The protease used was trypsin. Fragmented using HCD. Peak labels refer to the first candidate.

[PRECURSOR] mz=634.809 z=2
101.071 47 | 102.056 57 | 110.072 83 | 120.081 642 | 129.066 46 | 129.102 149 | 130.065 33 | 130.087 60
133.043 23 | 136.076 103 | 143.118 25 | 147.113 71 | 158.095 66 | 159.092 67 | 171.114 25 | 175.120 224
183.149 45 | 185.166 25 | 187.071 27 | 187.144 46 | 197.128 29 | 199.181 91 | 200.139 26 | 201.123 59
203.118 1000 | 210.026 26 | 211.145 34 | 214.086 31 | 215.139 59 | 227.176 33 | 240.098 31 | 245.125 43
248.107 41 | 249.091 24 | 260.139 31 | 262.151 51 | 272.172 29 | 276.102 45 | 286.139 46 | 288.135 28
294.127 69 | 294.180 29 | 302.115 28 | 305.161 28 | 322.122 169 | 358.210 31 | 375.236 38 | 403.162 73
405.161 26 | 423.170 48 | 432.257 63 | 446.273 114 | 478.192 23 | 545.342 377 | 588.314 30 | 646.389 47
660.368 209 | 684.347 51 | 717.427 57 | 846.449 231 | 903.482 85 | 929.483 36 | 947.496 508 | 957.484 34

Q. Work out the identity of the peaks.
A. 175.12 -> y1 | 262.15 -> y2 | 375.24 -> y3 | 446.27 -> y4 | 545.34 -> y5 | 660.37 -> y6 | 846.45 -> y7 | 947.50 -> y8 | 322.12 -> b2 | 423.17 -> b3 | 158.10 -> y1-17 | 245.13 -> y2-17 | 358.21 -> y3-17 | 929.48 -> y8-18 | 405.16 -> b3-18 | 294.13 -> a2 | 143.12 -> int(VA-28) | 171.11 -> int(VA) | 201.12 -> int(LS) | 260.14 -> int(TW-28) | 286.14 -> int(DVA) | 288.14 -> int(TW) | 302.12 -> int(WD) | 403.16 -> int(TWD) | 120.08 -> Imm-F | 159.09 -> Imm-W

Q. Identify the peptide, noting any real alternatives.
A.
  (+43.01)-FMTWDVALSR (99%)